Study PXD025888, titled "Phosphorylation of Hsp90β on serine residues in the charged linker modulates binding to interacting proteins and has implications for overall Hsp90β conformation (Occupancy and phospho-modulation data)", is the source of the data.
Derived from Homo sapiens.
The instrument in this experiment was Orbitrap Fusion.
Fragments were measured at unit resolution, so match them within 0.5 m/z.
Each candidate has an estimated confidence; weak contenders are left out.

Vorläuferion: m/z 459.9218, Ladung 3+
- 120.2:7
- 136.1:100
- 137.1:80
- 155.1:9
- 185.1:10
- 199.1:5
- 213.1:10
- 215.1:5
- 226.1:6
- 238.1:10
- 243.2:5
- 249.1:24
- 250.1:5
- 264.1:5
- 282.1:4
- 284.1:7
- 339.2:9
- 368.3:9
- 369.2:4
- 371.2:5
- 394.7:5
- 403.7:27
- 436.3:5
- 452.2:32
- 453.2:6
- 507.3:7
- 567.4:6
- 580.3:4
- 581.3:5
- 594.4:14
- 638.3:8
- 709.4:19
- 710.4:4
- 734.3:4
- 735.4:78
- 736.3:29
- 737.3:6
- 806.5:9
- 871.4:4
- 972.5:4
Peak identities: 136.1: Imm-Y, 735.4: y_7, 452.2: y_4, 736.3: y_7 13C, 249.1: a_2, 185.1: y_1, 368.3: y_7++, 339.2: y_3, 638.3: y_6, 284.1: y_5++, 507.3: b_4, 453.2: y_4 13C, 567.4: y_5, 264.1: y_2-H2O, 371.2: b_6++, 436.3: y_8++, 871.4: y_8, 282.1: y_2, 972.5: y_9
Interpretation: YLETK[Label:13C(6)15N(2)]PADLGPR[Label:13C(6)15N(4)]
Assignment confidence: 0.99
Runners-up: none
Modified residues: a heavy SILAC label on K5 and a heavy SILAC label on R12 | Elemental formula: C49[13C]12H98N10[15N]6O19 | Monoisotopic mass: 1376.7419 Da | Precursor mass error: +1.2 ppm | Bond coverage: 9 of 11 | Neutral mass: 1376.744 Da | Order taken from the database: Y1-E3